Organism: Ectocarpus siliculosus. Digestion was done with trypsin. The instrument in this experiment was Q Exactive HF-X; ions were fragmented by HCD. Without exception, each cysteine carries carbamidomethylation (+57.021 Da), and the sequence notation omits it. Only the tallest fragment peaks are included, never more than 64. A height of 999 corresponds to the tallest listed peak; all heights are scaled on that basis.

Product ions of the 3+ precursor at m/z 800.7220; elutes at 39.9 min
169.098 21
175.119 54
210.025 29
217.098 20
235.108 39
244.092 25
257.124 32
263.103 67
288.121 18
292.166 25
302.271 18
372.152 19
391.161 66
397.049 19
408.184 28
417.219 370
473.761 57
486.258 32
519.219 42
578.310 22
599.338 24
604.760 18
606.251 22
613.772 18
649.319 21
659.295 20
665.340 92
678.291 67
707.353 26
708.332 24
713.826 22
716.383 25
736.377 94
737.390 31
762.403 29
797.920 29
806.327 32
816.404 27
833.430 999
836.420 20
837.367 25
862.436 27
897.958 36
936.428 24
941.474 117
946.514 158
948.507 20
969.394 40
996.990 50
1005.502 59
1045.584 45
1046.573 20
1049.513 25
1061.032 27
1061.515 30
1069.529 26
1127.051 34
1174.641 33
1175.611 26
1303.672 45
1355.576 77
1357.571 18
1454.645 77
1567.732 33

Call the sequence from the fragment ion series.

Precursor m/z = 800.7220, charge = 3+, neutral mass = 2399.144 Da.

y series, C-terminal end first, starting from the mass of water plus a proton (19.018):
y1 175.119: +156.101 = R
y? 578.310: +403.191 = residues not identified by this step
y? 665.340: +87.030 = S
y? 736.377: +71.037 = A
y? 833.430: +97.053 = P
y? 946.514: +113.084 = L/I
y? 1045.584: +99.070 = V
y? 1303.672: +258.088 = maybe E + E
What remains between the final y ion and the whole peptide (MH+)? 1096.48 = residues not identified by this step

b-ion ladder, read starting at the N-terminus, from a single proton (1.007):
b2 263.103: +262.096 = possibly D + F, or M + M
b3 391.161: +128.058 = Q
b4 519.219: +128.058 = Q
b5 606.251: +87.032 = S
b7 806.327: +200.076 = possibly A + E
b8 969.394: +163.067 = Y
b? 1355.576: +386.182 = residues not identified by this step
b? 1454.645: +99.069 = V
b? 1567.732: +113.087 = L/I

b 969.394 plus y 1303.672 differs from the neutral mass plus two protons by 128.09 = K

Partial sequence: [262.096]QQS[200.076]YK[258.088]VLPAS[403.191]R. L is written for L/I.

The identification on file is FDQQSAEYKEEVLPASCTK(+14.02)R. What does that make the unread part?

- FD: calculated 262.095, observed 262.096
- AE: calculated 200.080, observed 200.076
- EE: calculated 258.085, observed 258.088
- C(+57.02)TK(+14.02): calculated 403.189, observed 403.191
Peptide mass: 2399.143 Da (calculated).

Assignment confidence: very strong
Matched peaks:
- 169.098: int. PA
- 175.119: y1
- 235.108: a2
- 244.092: int. DQ
- 257.124: int. QQ
- 263.103: b2
- 288.121: int. SAE
- 292.166: int. YK
- 372.152: int. DQQ
- 391.161: b3
- 417.219: y7²⁺
- 473.761: y8²⁺
- 486.258: int. KEEV
- 519.219: b4
- 578.310: y4
- 604.760: b10-H2O²⁺
- 606.251: b5
- 613.772: b10²⁺
- 665.340: y5
- 678.291: b11²⁺
- 716.383: y12²⁺
- 736.377: y6
- 797.920: y13²⁺
- 806.327: b7
- 816.404: y7-NH3
- 833.430: y7
- 862.436: y14²⁺
- 897.958: y15²⁺
- 941.474: y16²⁺
- 946.514: y8
- 969.394: b8
- 996.990: y17-NH3²⁺
- 1005.502: y17²⁺
- 1045.584: y9
- 1069.529: y18²⁺
- 1127.051: y19²⁺
- 1303.672: y11
- 1355.576: b11
- 1454.645: b12
- 1567.732: b13